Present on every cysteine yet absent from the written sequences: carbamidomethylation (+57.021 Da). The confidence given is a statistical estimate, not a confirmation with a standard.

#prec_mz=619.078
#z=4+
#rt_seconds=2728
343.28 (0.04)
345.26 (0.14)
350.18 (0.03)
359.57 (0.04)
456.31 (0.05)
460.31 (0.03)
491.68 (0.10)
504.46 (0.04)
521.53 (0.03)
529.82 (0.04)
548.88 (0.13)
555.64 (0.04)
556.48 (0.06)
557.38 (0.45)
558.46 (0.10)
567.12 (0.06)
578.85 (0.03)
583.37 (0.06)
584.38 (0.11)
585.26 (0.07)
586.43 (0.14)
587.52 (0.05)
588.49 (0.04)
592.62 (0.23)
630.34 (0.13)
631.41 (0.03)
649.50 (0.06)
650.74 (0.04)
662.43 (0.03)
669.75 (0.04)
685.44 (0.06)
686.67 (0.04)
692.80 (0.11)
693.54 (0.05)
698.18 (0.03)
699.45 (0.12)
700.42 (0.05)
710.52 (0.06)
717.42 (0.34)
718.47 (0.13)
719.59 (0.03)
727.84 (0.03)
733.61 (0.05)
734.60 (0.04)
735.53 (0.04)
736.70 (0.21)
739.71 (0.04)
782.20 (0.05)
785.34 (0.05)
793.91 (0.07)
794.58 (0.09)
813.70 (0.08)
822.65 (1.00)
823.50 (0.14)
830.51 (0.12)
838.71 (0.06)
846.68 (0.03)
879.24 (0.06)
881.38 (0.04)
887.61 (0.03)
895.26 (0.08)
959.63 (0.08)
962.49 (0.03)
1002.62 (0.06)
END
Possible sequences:
#1 RTLGSDSIGDSSEKELLKPDLGR: very high, 99%
Modifications: none
Monoisotopic mass: 2472.2820 Da
Explained intensity: 56%
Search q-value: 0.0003
Order not shown by the fragments: R1-D6, E13-L17, L21-R23
Labelled peaks: 345.26 (y3+); 460.31 (y4+); 491.68 (y13+++); 548.88 (y15+++); 557.38 (y5+); 558.46 (y5+ M+1); 586.43 (y16+++); 630.34 (b6+); 631.41 (b6+ M+1); 649.50 (y11++); 685.44 (y6+); 692.80 (y12++); 699.45 (b7-H2O+); 717.42 (b7+ or b14++); 736.70 (y13++); 822.65 (y15++); 830.51 (b8+); 887.61 (b9+); 1002.62 (b10+)

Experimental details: The analysed material came from Rattus norvegicus. The study characterises AMPA receptor complexes containing the auxiliary subunit GSG1L in rat brain. GSG1L-containing complexes were affinity purified from solubilized brain membranes of wild-type rats with three anti-GSG1L antibodies, with GSG1L knockout brain as negative control, and co-purified proteins were quantified by LC-MS/MS. Sample details: material: brain membranes; extract: affinity purified protein complexes, in-gel tryptic digest. The protein sample was treated with trypsin for digestion. Analysis was carried out on LTQ Orbitrap Elite. Fragments were measured at unit resolution, so match them within 0.5 m/z.